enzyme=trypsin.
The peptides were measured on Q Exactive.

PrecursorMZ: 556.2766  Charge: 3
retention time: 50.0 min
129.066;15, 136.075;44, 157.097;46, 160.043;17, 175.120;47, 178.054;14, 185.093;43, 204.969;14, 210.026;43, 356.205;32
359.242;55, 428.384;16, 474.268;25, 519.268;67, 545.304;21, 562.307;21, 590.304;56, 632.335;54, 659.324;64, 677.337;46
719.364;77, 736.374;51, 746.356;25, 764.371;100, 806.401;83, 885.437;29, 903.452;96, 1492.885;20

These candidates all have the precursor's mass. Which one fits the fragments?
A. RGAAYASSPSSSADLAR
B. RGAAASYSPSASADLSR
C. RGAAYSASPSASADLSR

(A)
The counts of b and y ions that match are 13 for A, 7 for B and 8 for C.

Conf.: 99%
Assignments: b8 at 764.371; y9 at 903.452; y8 at 806.401; y7 at 719.364; b5 at 519.268; b7-H2O at 659.324; b6 at 590.304; y3 at 359.242; y6 at 632.335; a8 at 736.374; y1 at 175.120; int SP-CO at 157.097; b7 at 677.337; imm(Y) at 136.075; int SP at 185.093; b4 at 356.205; y9-H2O at 885.437; b8-H2O at 746.356; y4 at 474.268; a6 at 562.307; y5 at 545.304; int GA at 129.066